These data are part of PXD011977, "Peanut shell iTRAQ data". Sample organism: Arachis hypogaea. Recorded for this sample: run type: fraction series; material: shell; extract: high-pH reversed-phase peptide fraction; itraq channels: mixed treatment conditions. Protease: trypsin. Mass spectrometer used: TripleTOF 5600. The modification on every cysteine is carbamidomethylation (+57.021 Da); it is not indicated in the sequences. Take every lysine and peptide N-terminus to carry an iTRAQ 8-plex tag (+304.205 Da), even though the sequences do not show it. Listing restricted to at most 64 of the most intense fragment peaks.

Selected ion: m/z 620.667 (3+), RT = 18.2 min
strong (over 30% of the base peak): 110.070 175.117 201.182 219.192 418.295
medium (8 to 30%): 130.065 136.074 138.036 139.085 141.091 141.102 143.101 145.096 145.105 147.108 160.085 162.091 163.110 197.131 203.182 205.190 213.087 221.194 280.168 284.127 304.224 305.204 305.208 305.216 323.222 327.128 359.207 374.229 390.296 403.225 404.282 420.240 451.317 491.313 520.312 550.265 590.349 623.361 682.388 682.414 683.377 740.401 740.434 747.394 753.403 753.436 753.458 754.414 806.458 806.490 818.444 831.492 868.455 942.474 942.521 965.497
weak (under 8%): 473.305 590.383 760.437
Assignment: LPTTNPDAPVM(+15.99)LDR
Match probability: 90%
Chemical formula: C73[13C]7H134N21[15N]O26S; Theoretical neutral mass: 1858.9766 Da; Explained intensity: 21%; Measured neutral mass: 1858.979 Da
Fragment annotation: 175.117: y1; 390.296: a1; 403.225: y3; 418.295: b1; 550.265: y4; 682.388: y6-64; 831.492: b5; 965.497: y9-64